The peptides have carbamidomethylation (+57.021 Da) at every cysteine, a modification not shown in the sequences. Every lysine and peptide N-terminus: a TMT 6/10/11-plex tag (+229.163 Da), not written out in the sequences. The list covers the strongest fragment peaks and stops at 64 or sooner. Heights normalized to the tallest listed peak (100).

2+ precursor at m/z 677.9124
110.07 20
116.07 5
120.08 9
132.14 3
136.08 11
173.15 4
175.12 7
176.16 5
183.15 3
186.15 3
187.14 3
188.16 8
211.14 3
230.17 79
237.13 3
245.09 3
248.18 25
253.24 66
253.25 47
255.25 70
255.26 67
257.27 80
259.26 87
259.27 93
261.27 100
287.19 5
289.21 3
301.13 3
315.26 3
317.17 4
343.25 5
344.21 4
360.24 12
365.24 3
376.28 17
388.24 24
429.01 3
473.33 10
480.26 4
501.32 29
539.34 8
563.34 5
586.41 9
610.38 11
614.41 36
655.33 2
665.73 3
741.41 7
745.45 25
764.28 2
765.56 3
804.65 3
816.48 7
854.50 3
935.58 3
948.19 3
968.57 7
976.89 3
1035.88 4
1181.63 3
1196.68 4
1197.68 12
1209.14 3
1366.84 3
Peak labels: 376.28 y1 +K | 539.34 y2 +Y | 610.38 y3 +A | 741.41 y4 +M | 854.50 y5 +L | 287.19 b1 +G | 388.24 b2 +T | 501.32 b3 +L | 614.41 b4 +L | 745.45 b5 +M | 816.48 b6 +A | 360.24 a2 | 473.33 a3 | 586.41 a4 | 136.08 imm. Y | 230.17 intact tag
ID: GTLLMAYK
Confidence: confident
Modifications: only the fixed ones
Theoretical neutral mass: 1353.8096 Da
Mass error: +0.5 ppm
Measured neutral mass: 1353.810 Da
Residues whose order the peaks leave open: none

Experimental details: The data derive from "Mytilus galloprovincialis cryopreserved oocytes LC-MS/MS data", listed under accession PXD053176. Derived from Mytilus galloprovincialis. Proteins were proteolysed with trypsin. The spectra were recorded on LTQ Orbitrap Elite.